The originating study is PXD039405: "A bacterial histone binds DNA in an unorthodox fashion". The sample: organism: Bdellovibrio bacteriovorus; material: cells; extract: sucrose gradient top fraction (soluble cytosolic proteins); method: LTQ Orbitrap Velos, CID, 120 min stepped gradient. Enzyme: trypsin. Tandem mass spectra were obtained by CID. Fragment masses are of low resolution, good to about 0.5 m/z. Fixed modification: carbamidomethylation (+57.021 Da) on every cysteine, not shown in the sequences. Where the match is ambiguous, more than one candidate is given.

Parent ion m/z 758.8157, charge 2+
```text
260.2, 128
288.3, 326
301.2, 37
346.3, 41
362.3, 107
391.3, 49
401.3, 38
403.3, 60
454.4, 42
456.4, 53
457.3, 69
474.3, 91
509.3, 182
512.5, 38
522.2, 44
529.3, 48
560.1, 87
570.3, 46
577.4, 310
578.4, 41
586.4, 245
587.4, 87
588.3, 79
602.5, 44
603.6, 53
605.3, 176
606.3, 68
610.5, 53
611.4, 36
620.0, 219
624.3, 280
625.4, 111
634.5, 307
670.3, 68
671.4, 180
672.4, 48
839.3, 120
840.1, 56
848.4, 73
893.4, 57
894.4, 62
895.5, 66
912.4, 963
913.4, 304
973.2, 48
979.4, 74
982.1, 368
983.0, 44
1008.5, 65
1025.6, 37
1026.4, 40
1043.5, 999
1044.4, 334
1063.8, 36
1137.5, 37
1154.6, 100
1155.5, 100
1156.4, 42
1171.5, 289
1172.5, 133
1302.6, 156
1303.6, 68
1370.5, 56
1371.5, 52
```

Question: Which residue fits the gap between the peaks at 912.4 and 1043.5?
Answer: The gap comes to 131.1. The residue that fits is methionine (M), residue mass 131.0.

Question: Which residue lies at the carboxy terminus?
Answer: K, that is, lysine.

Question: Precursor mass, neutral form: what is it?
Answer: The value is 1515.617 Da, the product of (m/z − 1.00728) and 2.

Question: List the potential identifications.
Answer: TLMQMCQDM[+15.9949]SQK
ID confidence: 99%

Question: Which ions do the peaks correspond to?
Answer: 1043.5 -> y8; 912.4 -> y7; 1044.4 -> y8 iso1; 577.4 -> y9-H2O^2+ or a5; 913.4 -> y7 iso1; 1171.5 -> y9; 624.3 -> y5; 586.4 -> y9^2+; 509.3 -> y4; 605.3 -> b5; 1302.6 -> y10; 1172.5 -> y9 iso1; 625.4 -> y5 iso1; 362.3 -> y3; 1154.6 -> y9-NH3; 1155.5 -> b9; 474.3 -> b4; 457.3 -> b4-NH3; 1303.6 -> y10 iso1; 895.5 -> y7-NH3; 1008.5 -> b8; 894.4 -> y7-H2O; 893.4 -> b7; 1370.5 -> b11; 456.4 -> b4-H2O; 1371.5 -> b11 iso1; 522.2 -> y8^2+; 1156.4 -> b9 iso1; 346.3 -> b3; 1026.4 -> y8-NH3; 1025.6 -> y8-H2O; 1137.5 -> b9-H2O